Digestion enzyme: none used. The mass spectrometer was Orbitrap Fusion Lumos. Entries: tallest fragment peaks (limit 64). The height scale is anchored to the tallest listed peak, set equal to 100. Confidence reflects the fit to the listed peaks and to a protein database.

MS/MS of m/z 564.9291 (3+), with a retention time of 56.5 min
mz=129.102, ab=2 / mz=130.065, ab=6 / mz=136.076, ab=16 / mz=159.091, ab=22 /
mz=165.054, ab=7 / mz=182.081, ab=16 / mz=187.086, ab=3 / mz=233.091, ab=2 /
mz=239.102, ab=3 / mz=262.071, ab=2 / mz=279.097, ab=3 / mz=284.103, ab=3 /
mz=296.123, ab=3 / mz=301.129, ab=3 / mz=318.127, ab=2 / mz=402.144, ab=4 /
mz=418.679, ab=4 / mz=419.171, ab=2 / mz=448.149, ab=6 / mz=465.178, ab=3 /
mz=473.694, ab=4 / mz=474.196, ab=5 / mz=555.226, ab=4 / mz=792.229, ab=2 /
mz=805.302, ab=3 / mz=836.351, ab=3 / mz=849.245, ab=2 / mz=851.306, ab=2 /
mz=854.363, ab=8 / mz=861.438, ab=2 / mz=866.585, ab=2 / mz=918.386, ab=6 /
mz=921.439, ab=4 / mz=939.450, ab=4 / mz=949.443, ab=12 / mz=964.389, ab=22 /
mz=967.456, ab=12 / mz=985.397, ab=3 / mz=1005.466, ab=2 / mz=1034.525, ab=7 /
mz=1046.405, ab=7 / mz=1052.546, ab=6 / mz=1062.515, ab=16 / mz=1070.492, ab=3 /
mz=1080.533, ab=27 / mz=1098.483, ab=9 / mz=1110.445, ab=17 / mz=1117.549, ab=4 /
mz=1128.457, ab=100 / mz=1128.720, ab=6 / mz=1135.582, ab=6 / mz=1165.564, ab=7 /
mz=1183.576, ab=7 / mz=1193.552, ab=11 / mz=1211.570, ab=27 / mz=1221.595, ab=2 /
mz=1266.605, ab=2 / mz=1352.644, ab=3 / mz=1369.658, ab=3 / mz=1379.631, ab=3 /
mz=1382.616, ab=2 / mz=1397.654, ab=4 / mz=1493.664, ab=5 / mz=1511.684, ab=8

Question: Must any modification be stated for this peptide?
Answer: The answer is no.

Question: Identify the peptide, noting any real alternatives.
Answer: ESEKHQDILMWNY
Confidence in the match: near certain
Other contenders: nothing close

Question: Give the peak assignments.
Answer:
| m/z | ion |
|---|---|
| 182.081 | y1 |
| 296.123 | y2 |
| 854.363 | b7 |
| 967.456 | b8 |
| 1080.533 | b9 |
| 1211.570 | b10 |
| 1397.654 | b11 |
| 1511.684 | b12 |
| 279.097 | y2-NH3 |
| 465.178 | y3-NH3 |
| 836.351 | b7-H2O |
| 418.679 | b7-H2O(2+) |
| 419.171 | b7-NH3(2+) |
| 949.443 | b8-H2O |
| 1062.515 | b9-H2O |
| 1193.552 | b10-H2O |
| 1379.631 | b11-H2O |
| 318.127 | a3 |
| 939.450 | a8 |
| 1183.576 | a10 |
| 1369.658 | a11 |
| 301.129 | internal-WN |
| 136.076 | immonium Y |
| 159.091 | immonium W |

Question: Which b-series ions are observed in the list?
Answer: b7, b8, b9, b10, b11 and b12.

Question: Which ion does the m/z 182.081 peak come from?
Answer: Ion y1 is the peak at m/z 182.081: the last residue (Y), charge 1+.